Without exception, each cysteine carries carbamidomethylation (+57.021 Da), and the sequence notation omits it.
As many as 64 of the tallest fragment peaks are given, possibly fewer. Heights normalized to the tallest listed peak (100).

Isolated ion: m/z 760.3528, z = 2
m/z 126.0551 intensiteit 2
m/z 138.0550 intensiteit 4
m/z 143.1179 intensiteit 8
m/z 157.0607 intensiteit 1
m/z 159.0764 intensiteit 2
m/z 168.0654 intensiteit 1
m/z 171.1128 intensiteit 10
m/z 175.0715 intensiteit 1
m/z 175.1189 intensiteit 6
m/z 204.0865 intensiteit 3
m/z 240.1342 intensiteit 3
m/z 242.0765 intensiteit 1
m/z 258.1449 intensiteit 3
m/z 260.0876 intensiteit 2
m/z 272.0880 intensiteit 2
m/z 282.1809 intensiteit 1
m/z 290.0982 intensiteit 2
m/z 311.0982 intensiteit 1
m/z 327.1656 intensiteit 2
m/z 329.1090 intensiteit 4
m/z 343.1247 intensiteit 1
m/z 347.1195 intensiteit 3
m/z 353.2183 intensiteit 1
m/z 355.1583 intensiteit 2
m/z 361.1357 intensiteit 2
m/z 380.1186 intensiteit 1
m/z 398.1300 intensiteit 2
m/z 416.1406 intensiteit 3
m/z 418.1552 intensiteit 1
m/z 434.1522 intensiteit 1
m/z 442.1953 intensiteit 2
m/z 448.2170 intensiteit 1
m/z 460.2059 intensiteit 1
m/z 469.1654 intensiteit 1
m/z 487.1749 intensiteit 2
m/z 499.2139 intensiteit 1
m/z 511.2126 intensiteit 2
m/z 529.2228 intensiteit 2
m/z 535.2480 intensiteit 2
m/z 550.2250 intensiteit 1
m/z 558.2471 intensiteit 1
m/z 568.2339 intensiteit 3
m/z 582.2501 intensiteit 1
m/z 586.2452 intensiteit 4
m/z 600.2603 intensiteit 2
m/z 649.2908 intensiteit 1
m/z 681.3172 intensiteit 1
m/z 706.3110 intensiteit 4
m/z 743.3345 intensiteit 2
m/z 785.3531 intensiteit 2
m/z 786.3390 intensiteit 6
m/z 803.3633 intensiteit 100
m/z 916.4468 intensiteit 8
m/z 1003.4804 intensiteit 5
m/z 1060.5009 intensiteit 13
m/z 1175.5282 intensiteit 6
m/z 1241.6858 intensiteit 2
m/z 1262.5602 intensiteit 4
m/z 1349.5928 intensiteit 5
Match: VASSDGSIPGNSSGER
Match confidence: near certain, 99%
Elemental formula: C59H98N20O27; Theoretical neutral mass: 1518.6910 Da; Precursor mass error: +0.0 ppm; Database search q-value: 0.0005
Fragment ions:
ion	m/z
a2	143.1179
SS-H2O internal	157.0607
AS internal	159.0764
b2	171.1128
SS internal	175.0715
y1	175.1189
b3-H2O	240.1342
SDG-H2O internal	242.0765
b3	258.1449
SDG internal	260.0876
SSD-H2O internal	272.0880
SSD internal	290.0982
b4-H2O	327.1656
SSDG internal	347.1195
ASSD internal	361.1357
b5-H2O	442.1953
y4	448.2170
b5	460.2059
b6-H2O	499.2139
y5	535.2480
b7-H2O	586.2452
y6	649.2908
y7	706.3110
y8-H2O	785.3531
y8-NH3	786.3390
y8	803.3633
y9	916.4468
y10	1003.4804
y11	1060.5009
y12	1175.5282
y13	1262.5602
y14	1349.5928

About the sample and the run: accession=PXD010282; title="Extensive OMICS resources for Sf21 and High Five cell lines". The study covers Spodoptera frugiperda and Trichoplusia ni. Sample conditions: strain: Sf21; material: cells; extract: tryptic peptides, high pH reversed-phase prefractionated; method: MaxQuant Andromeda peak list, HCD FTMS. The proteins had been digested by trypsin. Fragment peaks have been charge-reduced to 1+ wherever their charge could be determined.